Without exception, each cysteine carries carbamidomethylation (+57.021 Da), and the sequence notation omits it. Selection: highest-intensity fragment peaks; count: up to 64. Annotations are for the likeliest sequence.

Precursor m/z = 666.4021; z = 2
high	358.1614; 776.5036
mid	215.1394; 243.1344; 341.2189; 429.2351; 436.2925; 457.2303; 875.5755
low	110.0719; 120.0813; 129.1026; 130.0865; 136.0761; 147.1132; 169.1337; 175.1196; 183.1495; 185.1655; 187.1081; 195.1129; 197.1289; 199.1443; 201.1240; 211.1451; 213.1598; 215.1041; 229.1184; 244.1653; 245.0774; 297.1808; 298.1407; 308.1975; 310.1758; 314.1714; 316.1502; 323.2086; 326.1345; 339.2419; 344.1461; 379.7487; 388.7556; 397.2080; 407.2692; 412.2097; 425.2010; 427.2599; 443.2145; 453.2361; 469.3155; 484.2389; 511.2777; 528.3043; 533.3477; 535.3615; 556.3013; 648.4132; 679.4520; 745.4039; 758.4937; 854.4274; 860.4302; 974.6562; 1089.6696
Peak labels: 776.5036 [y7] | 358.1614 [b3] | 341.2189 [y3] | 436.2925 [internal-PPIK] | 457.2303 [b4] | 429.2351 [a4] | 243.1344 [b2] | 215.1394 [a2] | 875.5755 [y8] | 1089.6696 [y10] | 388.7556 [y7^2+] | 344.1461 [internal-EDV] | 129.1026 [y1-H2O] | 244.1653 [y2] | 679.4520 [y6] | 187.1081 [internal-DV-CO] | 528.3043 [a5] | 469.3155 [y4] | 443.2145 [internal-EDVV] | 215.1041 [internal-DV] | 314.1714 [internal-DVV] | 308.1975 [internal-PPI] | 245.0774 [internal-ED] | 556.3013 [b5] | 197.1289 [internal-VP] | 339.2419 [internal-PIK] | 323.2086 [y3-H2O] | 147.1132 [y1] | 326.1345 [internal-EDV-H2O] | 407.2692 [internal-VPPI] | 533.3477 [internal-PPIKP] | 211.1451 [internal-PI] | 169.1337 [internal-VP-CO] | 183.1495 [internal-PI-CO] | 195.1129 [internal-PP] | 199.1443 [internal-VV] | 130.0865 [y1-NH3]
Leading candidate: LEDVVPPIKPPK (prob. 99%)
Mods: none
Elemental formula: C63H106N14O17
Precursor error: +2.7 ppm
Backbone bonds with an ion: 9 of 11
Measured neutral mass: 1330.790 Da
Order not shown by the fragments: L1-E2, P7-I8

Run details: The sample is from Homo sapiens. Peptide fragmentation: HCD.